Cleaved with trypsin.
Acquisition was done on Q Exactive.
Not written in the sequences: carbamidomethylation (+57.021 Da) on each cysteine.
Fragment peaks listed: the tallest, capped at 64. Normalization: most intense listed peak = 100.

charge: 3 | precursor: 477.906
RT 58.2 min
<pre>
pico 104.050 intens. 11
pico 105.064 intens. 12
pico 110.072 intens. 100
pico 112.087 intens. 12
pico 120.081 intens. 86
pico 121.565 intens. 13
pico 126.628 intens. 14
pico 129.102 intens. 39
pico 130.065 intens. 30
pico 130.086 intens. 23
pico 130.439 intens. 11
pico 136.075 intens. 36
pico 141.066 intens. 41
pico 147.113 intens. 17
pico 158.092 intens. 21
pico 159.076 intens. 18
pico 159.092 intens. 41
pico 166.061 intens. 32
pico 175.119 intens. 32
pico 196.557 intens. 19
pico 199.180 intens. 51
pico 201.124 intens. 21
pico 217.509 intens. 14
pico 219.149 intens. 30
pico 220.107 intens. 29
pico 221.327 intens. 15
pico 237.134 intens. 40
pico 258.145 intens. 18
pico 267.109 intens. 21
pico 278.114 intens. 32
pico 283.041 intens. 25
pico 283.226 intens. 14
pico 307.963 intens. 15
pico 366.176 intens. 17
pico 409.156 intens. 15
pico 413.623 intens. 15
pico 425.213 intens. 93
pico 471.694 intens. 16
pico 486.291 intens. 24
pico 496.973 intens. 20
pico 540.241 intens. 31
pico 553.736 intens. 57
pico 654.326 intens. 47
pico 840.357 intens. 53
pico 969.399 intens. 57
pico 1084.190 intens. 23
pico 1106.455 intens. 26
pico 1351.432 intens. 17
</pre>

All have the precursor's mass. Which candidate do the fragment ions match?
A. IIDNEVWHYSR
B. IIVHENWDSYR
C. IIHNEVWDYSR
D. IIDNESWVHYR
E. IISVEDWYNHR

Answer B: IIVHENWDSYR.

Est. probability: 99%
Fragment assignments:
110.072  immonium H
112.087  immonium R-NH3
136.075  immonium Y
158.092  y(1)-NH3
159.092  immonium W
175.119  y(1)
199.180  a(2)
237.134  int VH
267.109  int HE
366.176  int VHE
425.213  y(3)
540.241  y(4)
553.736  y(8)++
840.357  y(6)
969.399  y(7)
1106.455  y(8)